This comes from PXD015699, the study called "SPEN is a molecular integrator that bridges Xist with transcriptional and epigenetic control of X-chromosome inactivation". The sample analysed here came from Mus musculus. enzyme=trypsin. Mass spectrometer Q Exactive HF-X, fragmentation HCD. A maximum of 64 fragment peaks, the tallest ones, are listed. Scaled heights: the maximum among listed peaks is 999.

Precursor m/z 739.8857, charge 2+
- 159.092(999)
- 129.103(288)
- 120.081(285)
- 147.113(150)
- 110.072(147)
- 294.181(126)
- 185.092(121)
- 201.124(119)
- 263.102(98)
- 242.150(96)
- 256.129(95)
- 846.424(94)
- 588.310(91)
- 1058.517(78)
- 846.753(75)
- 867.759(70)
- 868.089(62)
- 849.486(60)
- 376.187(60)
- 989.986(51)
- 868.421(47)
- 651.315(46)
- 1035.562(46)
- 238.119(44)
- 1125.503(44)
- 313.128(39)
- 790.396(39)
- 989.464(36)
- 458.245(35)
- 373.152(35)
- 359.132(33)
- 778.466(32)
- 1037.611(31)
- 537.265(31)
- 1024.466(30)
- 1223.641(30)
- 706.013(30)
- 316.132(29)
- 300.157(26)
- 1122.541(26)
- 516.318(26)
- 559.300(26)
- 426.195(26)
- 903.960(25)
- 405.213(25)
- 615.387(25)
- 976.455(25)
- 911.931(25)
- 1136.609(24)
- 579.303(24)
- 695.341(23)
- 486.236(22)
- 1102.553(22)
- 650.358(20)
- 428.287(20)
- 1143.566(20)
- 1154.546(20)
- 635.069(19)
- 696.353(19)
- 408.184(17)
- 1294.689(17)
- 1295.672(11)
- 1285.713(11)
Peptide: SPASTWAYVQQLK (0.99)
Mods: none
Molecular formula: C68H103N17O20
Backbone bonds with an ion: 8 of 12
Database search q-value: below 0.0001
Source protein: Rap guanine nucleotide exchange factor 3 (Rapgef3, Q8VCC8)
Protein positions: 889-901
Annotated peaks: 147.113 is y1, 516.318 is y4, 615.387 is y5, 849.486 is y7, 1035.562 is y8, 1136.609 is y9, 1223.641 is y10, 1294.689 is y11, 185.092 is b2, 256.129 is b3, 129.103 is y1-H2O, 238.119 is b3-H2O, 426.195 is b5-H2O, 159.092 is Imm-W